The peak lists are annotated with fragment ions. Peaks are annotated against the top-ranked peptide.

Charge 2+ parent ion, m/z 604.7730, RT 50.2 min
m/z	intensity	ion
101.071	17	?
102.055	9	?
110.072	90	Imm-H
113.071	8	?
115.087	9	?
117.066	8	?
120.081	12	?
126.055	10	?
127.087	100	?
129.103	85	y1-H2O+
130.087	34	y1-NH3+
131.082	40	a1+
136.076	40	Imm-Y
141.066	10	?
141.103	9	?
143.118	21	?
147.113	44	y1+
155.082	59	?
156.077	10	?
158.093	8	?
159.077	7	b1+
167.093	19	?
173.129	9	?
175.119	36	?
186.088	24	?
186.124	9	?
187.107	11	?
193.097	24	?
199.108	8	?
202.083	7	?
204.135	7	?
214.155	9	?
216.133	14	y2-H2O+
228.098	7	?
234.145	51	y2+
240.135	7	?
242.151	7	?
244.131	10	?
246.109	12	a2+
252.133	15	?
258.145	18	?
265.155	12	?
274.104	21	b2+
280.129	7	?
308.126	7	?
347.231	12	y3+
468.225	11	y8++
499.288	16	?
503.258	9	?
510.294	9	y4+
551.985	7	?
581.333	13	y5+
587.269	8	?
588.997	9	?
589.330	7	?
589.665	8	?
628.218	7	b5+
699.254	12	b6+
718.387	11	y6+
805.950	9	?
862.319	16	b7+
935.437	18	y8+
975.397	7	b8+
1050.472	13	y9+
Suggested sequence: [Carbamidomethyl]-TDGC[Carbamidomethyl]HAYLSK 85% or other 15%
Mods: carbamidomethylation on the N-terminus and carbamidomethylation on C4 | Formula: C50H77N15O18S | Calculated mass: 1207.5292 Da | Precursor error: +1.9 ppm | Intensity explained: 48% | Source protein: Adenylyl cyclase-associated protein 1 (CAP1, Q01518) | Taxon: Homo sapiens | Stretches of unproven order: G3-C4

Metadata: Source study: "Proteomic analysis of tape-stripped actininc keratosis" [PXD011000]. The sample derives from Homo sapiens. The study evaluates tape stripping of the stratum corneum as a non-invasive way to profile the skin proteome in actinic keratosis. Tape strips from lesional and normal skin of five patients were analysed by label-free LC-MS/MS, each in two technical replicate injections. Sample details: material: skin stratum corneum (tape strip); clinical group: actinic keratosis lesion. The proteins underwent trypsin digestion. Tandem mass spectra were obtained on Q Exactive by means of HCD fragmentation.